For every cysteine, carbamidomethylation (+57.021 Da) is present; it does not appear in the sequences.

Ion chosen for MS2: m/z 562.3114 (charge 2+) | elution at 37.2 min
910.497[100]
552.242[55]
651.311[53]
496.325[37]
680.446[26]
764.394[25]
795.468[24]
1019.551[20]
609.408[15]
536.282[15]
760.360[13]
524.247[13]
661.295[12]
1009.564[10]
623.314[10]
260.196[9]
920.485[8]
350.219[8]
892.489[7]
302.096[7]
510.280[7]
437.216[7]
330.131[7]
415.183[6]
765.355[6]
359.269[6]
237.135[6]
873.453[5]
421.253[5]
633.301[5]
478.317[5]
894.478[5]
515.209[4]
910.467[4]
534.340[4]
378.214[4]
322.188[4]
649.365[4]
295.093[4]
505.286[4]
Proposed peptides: {"NVDDAIHVLK": "99%"}
Modifications: none
Molecular formula: C49H82N14O16
Theoretical neutral mass: 1122.6033 Da
Mass error: +4.4 ppm
Explained intensity: 52%
Backbone bonds with an ion: 8 of 9
Order not shown by the fragments: L9-K10
Marked peaks: HV internal at 237.135; y2 at 260.196; DDA internal at 302.096; AIH internal at 322.188; VDD internal at 330.131; IHV internal at 350.219; y3 at 359.269; DDAI internal at 415.183; AIHV internal at 421.253; DAIH internal at 437.216; y4 at 496.325; y9++ at 505.286; b5 at 515.209; y5 at 609.408; y6 at 680.446; b7 at 765.355; y7 at 795.468; y8-H2O at 892.489; y8 at 910.497; y9 at 1009.564

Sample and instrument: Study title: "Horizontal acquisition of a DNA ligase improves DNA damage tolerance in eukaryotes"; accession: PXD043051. The sample originates from Adineta vaga. Conditions of this sample: material: whole animal soluble protein extract. Protein cleavage by trypsin. MS instrument: timsTOF Pro.